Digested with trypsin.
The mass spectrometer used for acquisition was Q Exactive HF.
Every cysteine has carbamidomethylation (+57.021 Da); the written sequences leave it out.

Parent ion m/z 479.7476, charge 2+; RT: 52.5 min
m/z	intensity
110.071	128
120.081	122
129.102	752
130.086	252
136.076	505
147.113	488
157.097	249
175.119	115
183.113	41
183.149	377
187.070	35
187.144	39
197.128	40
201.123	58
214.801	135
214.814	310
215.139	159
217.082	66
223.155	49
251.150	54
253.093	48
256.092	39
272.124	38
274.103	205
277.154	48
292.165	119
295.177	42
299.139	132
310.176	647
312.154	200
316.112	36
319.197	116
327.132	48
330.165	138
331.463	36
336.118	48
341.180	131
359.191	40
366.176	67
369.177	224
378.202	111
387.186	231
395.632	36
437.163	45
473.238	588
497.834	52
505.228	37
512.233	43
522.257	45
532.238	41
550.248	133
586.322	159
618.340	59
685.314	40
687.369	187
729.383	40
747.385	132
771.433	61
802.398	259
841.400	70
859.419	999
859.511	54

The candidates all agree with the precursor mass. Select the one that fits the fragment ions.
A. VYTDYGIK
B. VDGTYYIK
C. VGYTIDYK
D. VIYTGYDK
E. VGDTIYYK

Candidate E.

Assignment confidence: near certain
Labelled peaks: y1 +K (147.113), y2 +Y (310.176), y3 +Y (473.238), y4 +I (586.322), y5 +T (687.369), y6 +D (802.398), y7 +G (859.419), b2 +VG (157.097), b3 +D (272.124), y1-17 (130.086), y2-18 (292.165), y7-18 (841.400), a2 (129.102), int. TI-28 (187.144), int. TI-18 (197.128), int. TI (215.139), int. DT (217.082), int. GDT-18 (256.092), int. GDT (274.103), int. IY (277.154), int. YY-28 (299.139), int. DTI-18 (312.154), int. YY (327.132), int. DTI (330.165), int. TIY (378.202), int. GDTI (387.186), imm Y (136.076)